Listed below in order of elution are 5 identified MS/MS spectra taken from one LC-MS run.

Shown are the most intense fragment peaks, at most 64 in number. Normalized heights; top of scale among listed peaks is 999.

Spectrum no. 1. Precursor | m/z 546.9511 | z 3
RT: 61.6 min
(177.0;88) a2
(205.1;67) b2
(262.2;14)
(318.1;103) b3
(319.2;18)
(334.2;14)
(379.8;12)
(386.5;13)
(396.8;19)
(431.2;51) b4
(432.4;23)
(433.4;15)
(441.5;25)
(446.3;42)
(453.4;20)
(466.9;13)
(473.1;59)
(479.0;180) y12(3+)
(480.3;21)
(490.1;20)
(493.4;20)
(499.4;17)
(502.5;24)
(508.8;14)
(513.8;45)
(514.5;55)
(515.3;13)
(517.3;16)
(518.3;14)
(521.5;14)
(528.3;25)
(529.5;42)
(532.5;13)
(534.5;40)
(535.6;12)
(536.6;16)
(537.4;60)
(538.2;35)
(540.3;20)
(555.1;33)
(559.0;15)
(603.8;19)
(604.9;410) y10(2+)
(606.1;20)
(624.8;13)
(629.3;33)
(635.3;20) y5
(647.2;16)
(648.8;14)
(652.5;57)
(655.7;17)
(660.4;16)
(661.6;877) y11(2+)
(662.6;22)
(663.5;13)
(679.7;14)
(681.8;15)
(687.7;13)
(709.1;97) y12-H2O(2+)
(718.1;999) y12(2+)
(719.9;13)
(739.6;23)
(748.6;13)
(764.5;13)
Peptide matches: {"GFILTSQKEDEIMK": "99%"}
Molecular formula: C72H119N17O24S

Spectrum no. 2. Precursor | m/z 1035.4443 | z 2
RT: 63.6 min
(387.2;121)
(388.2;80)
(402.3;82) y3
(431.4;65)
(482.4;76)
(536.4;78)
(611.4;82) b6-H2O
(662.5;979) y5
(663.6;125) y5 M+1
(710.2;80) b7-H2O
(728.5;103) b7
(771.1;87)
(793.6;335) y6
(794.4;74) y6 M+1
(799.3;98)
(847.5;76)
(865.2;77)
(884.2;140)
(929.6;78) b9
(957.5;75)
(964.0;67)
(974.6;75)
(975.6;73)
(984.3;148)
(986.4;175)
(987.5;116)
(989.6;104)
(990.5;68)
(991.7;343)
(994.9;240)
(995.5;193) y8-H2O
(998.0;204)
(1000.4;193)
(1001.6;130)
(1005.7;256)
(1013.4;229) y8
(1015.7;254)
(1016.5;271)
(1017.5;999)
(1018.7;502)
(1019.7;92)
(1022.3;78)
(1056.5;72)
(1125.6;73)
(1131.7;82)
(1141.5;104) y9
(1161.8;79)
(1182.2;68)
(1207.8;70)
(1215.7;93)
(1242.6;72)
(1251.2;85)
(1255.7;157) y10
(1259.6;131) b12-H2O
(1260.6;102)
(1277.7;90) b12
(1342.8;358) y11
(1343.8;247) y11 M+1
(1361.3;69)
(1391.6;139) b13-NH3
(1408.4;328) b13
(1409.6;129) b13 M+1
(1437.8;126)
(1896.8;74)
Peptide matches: {"DDDEGPVSNQGYMPYLNR": "90%"}
Molecular formula: C87H128N24O33S

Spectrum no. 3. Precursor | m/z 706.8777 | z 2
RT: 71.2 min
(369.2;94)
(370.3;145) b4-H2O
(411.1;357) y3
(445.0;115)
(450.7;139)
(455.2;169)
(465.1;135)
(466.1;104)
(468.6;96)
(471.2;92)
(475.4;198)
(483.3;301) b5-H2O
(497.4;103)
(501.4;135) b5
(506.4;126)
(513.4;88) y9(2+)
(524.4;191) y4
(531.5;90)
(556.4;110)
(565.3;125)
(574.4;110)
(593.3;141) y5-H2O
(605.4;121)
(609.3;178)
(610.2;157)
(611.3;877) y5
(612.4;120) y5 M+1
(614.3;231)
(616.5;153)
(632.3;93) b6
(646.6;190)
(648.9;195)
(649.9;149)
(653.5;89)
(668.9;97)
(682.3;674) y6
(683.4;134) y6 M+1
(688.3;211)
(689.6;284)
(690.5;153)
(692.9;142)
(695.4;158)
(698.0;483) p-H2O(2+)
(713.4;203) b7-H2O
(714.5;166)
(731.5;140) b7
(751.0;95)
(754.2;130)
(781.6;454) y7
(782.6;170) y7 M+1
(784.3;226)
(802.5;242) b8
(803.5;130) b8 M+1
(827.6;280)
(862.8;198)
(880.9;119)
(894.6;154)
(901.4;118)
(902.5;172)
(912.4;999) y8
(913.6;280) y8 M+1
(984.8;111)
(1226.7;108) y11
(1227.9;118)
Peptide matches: {"SVNSLMVASLTYK": "99%"}
Molecular formula: C62H105N15O20S

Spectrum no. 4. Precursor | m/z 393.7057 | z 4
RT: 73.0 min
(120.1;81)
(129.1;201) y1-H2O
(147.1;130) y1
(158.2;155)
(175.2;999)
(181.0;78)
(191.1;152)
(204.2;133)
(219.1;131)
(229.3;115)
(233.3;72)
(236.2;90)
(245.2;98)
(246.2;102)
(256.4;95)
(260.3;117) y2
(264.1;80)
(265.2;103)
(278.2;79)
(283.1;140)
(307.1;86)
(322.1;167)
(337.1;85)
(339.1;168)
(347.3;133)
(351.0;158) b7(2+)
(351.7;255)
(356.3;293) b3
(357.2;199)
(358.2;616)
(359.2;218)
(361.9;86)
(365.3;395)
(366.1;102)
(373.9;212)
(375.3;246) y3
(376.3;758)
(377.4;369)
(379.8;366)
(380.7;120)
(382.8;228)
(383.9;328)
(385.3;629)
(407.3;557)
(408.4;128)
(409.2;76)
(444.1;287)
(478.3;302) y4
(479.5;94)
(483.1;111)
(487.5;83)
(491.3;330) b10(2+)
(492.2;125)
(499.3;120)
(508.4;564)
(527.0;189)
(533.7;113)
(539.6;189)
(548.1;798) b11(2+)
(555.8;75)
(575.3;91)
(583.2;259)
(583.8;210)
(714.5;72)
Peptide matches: {"QRAVTGSGSHLCDLK": "90%"}

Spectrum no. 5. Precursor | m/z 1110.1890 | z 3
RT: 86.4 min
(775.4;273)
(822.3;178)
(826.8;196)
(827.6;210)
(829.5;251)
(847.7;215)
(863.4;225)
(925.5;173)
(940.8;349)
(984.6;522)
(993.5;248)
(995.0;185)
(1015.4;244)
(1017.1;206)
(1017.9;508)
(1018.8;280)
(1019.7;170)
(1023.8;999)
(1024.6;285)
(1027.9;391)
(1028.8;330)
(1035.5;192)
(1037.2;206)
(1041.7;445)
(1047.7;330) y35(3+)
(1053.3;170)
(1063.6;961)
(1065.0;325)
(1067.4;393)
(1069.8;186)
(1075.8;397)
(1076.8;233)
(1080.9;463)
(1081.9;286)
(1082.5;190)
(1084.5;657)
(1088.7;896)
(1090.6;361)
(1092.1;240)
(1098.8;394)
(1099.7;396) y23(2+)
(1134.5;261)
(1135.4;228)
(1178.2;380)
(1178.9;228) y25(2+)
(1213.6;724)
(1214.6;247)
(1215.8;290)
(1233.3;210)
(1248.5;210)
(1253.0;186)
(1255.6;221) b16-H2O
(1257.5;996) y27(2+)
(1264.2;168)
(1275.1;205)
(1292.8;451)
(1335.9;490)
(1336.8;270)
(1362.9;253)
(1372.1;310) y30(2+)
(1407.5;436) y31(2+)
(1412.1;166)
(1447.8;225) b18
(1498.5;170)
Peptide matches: {"STAPSAAASASASAAASSPAGGGAEALELLEHCGVCR": "90%"}

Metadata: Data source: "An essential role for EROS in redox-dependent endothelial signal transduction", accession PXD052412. Organism of origin: Homo sapiens. Sample details: strain: HUVEC; material: cells. Protease for the digest: trypsin. Instrument: LTQ Orbitrap Elite (fragmentation by CID). Low-resolution MS/MS; allow 0.5 m/z on fragment masses.